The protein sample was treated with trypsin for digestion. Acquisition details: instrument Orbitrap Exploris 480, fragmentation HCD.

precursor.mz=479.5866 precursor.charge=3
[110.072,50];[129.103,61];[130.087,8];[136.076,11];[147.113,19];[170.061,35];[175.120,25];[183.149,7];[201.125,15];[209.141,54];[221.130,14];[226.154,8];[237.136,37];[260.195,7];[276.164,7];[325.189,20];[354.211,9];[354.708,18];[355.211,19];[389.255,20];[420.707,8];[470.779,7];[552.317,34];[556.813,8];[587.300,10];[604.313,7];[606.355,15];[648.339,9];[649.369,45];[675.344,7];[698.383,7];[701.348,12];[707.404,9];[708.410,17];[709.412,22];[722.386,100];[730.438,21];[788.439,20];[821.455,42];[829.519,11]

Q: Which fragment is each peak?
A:
136.076	Imm-Y
175.120	y1
276.164	y2
325.189	y5^2
389.255	y3
552.317	y4
587.300	b5
649.369	y5
701.348	b6

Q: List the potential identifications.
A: KIEDTNSPYITR - 99%

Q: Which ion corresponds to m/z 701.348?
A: Peak m/z 701.348 -> b6: the first 6 residues (KIEDTN), charge 1+.

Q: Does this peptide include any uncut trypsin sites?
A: The chain stayed uncut after K1, which makes 1.

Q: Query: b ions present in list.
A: b5 and b6.

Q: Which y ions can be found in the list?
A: y1, y2, y3, y4 and y5.